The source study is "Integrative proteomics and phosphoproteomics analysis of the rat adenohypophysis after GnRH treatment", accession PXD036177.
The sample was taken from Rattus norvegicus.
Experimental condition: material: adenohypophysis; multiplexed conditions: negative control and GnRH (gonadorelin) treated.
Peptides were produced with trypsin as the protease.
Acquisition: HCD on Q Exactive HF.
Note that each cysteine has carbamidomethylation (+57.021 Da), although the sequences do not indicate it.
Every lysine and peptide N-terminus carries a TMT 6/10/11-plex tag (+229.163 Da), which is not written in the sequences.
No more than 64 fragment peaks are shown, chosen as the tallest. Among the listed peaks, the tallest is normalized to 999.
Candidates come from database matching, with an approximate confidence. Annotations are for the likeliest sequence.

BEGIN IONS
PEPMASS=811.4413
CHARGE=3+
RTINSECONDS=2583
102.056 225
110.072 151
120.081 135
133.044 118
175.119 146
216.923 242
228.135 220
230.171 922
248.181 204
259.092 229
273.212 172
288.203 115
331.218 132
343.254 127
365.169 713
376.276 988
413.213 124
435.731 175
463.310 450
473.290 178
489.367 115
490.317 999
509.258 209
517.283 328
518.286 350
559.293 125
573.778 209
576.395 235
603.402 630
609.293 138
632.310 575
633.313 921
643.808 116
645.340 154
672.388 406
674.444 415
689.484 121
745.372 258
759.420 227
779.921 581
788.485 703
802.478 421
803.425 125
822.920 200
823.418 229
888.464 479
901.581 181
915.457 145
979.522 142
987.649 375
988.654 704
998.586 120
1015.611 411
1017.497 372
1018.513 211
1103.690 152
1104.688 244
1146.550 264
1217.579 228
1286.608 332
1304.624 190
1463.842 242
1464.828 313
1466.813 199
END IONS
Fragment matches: Imm-E at 102.056, tag ion at 230.171, b1 at 343.254, y1 at 376.276, int(NLNA) at 413.213, y2-17 at 473.290, y2 at 490.317, y3 at 603.402, b5 at 672.388, y4 at 674.444, b6 at 759.420, y5 at 788.485, b7 at 888.464, y7-17 at 998.586, y7 at 1015.611, b8 at 1017.497, b9 at 1146.550, b10 at 1217.579, b11-18 at 1286.608, b11 at 1304.624
Suggested sequence: LSGGQSEEEASINLNAINK (99%)
Modified residues: only the fixed ones; Calculated monoisotopic mass: 2431.2960 Da; Precursor error: +2.5 ppm; Share of listed intensity explained: 42%; Backbone bonds with an ion: 14 of 18; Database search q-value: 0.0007; Observed mass: 2431.302 Da; Cleavage: one end was not made by the enzyme